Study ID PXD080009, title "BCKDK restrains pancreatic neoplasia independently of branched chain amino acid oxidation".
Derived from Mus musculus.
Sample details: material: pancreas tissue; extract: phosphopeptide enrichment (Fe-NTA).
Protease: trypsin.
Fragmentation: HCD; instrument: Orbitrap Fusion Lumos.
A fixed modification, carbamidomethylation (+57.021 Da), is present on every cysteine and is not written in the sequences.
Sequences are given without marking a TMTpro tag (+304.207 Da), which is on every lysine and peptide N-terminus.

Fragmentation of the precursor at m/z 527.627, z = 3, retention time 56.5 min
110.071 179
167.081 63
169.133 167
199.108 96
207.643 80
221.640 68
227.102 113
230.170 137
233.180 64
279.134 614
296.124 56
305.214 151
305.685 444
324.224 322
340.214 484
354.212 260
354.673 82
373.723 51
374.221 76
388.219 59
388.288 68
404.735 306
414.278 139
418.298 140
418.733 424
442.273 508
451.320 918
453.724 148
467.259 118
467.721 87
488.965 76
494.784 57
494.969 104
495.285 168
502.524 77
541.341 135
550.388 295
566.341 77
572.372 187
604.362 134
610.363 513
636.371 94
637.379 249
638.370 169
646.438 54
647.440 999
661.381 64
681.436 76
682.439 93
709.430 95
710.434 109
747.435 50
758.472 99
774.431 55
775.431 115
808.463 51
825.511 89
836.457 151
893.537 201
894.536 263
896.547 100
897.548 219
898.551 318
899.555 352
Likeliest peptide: HVS(ph)PEPVK [very high]
PTMs: phosphorylation on S3
Molecular formula: C56[13C]14H116N13[15N]4O21P
Bonds covered: 6 of 7
Protein match: Proliferation marker protein Ki-67 (Mki67, E9PVX6)
Protein positions: 2978-2985
Protein's organism: Mus musculus
Ion assignments:
* 647.44 = y3
* 451.32 = y1
* 610.36 = b3-H3PO4
* 442.27 = b1
* 305.69 = b3-H3PO4(2+)
* 418.73 = b5-H3PO4(2+)
* 324.22 = y3(2+)
* 550.39 = y2
* 354.21 = b4-H3PO4(2+)
* 110.07 = immonium H
* 836.46 = b5-H3PO4
* 305.21 = intact tag
* 414.28 = a1
* 541.34 = b2
* 467.26 = b6-H3PO4(2+)
* 227.10 = int. PE
* 494.97 = prec-H3PO4(3+)
* 758.47 = y4-H2O
* 199.11 = int. PE-CO
* 467.72 = b5(2+)
* 354.67 = b3(2+)
* 221.64 = b1(2+)